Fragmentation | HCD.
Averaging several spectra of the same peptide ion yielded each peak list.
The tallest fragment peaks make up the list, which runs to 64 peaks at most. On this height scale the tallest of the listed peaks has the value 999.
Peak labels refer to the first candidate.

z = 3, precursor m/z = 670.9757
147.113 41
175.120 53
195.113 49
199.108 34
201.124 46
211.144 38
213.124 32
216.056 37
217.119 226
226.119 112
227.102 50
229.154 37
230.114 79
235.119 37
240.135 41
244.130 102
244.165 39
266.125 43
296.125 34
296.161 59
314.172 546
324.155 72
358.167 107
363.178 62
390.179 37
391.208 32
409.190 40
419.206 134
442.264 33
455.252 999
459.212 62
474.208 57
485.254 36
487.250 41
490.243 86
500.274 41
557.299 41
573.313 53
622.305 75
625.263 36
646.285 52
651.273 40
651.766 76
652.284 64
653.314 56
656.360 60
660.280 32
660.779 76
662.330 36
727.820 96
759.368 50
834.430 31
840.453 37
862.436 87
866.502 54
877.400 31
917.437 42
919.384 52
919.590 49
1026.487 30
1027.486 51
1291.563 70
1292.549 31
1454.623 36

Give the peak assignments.
175.120 = y(1) +R; 485.254 = y(3) +YF; 622.305 = y(4) +H; 759.368 = y(5) +H; 917.437 = y(7) +SA; 459.212 = y(7)++; 1291.563 = y(11); 646.285 = y(11)++; 1454.623 = y(12) +Y; 727.820 = y(12)++; 877.400 = y(15)++ +DAI; 557.299 = b(5); 240.135 = b(2)-H2O; 409.190 = b(8)-NH3++; 1292.549 = y(11) 13C

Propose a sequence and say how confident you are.
KEDAIYGGEMSAHHYFR
Probability: 0.99

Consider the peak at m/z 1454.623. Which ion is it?
m/z 1454.623 corresponds to y(12), i.e. the last 12 residues (YGGEMSAHHYFR), charge 1+.